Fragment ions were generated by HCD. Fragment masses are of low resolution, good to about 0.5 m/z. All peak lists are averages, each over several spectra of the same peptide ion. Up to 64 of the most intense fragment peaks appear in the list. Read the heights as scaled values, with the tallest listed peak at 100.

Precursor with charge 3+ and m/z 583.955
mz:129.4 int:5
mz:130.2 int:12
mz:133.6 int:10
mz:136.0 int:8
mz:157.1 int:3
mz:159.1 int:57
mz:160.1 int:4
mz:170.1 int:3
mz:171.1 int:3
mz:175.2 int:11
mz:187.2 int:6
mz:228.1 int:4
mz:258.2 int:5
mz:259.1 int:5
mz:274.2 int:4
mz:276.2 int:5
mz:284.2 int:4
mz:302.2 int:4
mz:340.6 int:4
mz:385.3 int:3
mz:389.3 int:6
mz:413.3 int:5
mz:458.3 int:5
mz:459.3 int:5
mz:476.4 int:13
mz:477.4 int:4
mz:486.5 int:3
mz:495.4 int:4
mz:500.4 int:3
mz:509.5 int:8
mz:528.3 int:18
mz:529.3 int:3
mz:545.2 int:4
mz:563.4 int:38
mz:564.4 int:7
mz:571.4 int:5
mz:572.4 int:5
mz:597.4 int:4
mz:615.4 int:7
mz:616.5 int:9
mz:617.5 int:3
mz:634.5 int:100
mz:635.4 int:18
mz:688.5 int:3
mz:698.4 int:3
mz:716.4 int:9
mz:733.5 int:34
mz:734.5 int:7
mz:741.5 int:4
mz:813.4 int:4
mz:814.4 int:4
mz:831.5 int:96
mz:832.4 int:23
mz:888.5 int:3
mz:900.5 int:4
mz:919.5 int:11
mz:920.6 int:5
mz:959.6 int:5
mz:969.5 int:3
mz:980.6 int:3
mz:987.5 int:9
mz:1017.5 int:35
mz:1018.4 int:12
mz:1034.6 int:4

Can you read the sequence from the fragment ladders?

From precursor m/z 583.955 and charge 3+, the neutral mass comes to 1748.843 Da.

Take water plus a proton (19.018) as the start and read the y series from the C-terminus:
y1 175.2: +156.2 = R
y2 276.2: +101.0 = T
y3 389.3: +113.1 = L/I
y4 476.4: +87.1 = S
y5 563.4: +87.0 = S
y6 634.5: +71.1 = A
y7 733.5: +99.0 = V
y8 919.5: +186.0 = W
y9 1034.6: +115.1 = D
Taking the last y ion from MH+ leaves 715.3 = a stretch of undetermined residues

b series, N-terminal end first, starting from the mass of a proton (1.007):
b2 228.1: +227.1 = possibly A + R, or K/Q + V, or L/I + N (order not shown)
b ion 413.3: +185.2 = possibly A + N, or G + K/Q (order not shown)
b ion 528.3: +115.0 = D
b ion 615.4: +87.1 = S
b ion 716.4: +101.0 = T
b ion 831.5: +115.1 = D
b ion 1017.5: +186.0 = W

Putting the steps together: <gap 227.1><gap 185.2>DSTDWVASSLTR. This is not a full sequence. L stands for leucine or isoleucine, which have the same mass.

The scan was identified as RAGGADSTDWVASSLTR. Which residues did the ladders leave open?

227.1 Da is RA, whose residues add up to 227.138.
185.2 Da is GGA, whose residues add up to 185.080.
The peptide's calculated mass is 1748.844 Da.

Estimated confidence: 99%
Fragment assignments: 175.2 is y1 +R, 276.2 is y2 +T, 389.3 is y3 +L, 476.4 is y4 +S, 563.4 is y5 +S, 634.5 is y6 +A, 733.5 is y7 +V, 919.5 is y8 +W, 1034.6 is y9 +D, 228.1 is b2 +RA, 413.3 is b5 +GGA, 528.3 is b6 +D, 615.4 is b7 +S, 716.4 is b8 +T, 831.5 is b9 +D, 1017.5 is b10 +W, 258.2 is y2-18, 616.5 is y6-18, 597.4 is b7-18, 698.4 is b8-18, 813.4 is b9-18, 159.1 is imm(W), 477.4 is y4 iso1, 529.3 is b6 iso1, 564.4 is y5 iso1, 635.4 is y6 iso1, 734.5 is y7 iso1, 832.4 is b9 iso1, 920.6 is y8 iso1, 1018.4 is b10 iso1